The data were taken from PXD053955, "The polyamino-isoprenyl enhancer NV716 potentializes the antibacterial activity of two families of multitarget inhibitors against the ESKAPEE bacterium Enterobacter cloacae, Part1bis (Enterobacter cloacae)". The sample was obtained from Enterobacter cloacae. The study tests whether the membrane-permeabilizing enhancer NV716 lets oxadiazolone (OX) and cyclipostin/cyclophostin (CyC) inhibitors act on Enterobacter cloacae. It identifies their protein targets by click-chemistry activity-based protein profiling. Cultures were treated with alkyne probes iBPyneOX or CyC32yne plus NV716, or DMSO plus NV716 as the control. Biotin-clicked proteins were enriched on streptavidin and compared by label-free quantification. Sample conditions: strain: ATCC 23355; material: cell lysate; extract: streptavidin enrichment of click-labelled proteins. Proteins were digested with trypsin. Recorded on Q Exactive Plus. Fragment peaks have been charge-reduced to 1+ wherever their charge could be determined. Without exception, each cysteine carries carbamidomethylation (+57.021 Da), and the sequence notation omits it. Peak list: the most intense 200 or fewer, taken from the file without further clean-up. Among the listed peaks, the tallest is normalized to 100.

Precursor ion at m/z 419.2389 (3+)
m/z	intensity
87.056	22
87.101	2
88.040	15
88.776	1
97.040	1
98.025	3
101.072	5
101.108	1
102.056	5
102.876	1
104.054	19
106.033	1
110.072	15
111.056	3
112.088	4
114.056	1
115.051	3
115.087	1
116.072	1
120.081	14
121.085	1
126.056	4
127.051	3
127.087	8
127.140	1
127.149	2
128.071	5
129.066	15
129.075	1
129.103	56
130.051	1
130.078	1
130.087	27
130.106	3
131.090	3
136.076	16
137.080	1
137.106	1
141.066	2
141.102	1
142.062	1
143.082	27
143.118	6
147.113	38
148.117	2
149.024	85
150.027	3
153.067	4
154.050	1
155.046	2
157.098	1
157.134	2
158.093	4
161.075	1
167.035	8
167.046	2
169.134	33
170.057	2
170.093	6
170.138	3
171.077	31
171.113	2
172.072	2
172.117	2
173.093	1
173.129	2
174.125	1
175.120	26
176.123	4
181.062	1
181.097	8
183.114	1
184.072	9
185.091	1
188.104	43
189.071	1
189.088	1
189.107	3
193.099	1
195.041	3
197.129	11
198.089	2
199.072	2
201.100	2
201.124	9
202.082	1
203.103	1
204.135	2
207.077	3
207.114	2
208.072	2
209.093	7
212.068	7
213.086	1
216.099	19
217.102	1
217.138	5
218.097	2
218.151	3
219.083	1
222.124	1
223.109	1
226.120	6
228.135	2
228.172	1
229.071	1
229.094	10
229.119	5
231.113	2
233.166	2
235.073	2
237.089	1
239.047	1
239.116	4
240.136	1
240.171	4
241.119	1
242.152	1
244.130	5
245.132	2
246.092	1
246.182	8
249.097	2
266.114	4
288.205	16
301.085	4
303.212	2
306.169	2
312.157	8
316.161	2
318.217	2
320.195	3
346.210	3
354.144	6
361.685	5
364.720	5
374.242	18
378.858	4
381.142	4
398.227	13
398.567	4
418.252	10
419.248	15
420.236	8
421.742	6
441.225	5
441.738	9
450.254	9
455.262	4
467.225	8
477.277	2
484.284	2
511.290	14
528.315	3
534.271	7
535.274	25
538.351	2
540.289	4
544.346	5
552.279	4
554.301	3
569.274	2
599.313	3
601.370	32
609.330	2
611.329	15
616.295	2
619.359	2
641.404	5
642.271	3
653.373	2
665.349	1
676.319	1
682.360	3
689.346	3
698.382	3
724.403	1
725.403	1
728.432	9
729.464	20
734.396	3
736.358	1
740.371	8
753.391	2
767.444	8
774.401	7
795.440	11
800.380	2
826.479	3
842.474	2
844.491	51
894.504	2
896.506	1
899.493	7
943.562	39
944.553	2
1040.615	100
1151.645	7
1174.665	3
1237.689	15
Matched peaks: 1040.615 -> y11 | 129.103 -> y1-H2O | 844.491 -> y9 | 188.104 -> a2 | 943.562 -> y10 | 147.113 -> y1 | 601.370 -> y7 | 130.087 -> y1-NH3 | 87.056 -> a1 | 729.464 -> y8 | 216.099 -> b2 | 374.242 -> y4 | 88.040 -> imm. D | 441.738 -> b9 2+ | 246.182 -> y2 | 312.157 -> int(PVD) | 544.346 -> y6 | 131.090 -> y1-NH3 isotope | 189.107 -> a2 isotope | 826.479 -> y9-H2O | 198.089 -> b2-H2O | 199.072 -> b2-NH3 | 148.117 -> y1 isotope | 228.135 -> int(GGI) | 101.108 -> imm. K | 228.172 -> y2-H2O | 242.152 -> int(IGA) | 217.102 -> b2 isotope
Suggested sequence: NTPVDKGGIGAVK
Confidence in the match: high
Mass error: +1.3 ppm; Share of listed intensity explained: 37%; Precursor neutral mass: 1254.695 Da; Order taken from the database: N1-T2, G8-I9, G10-A11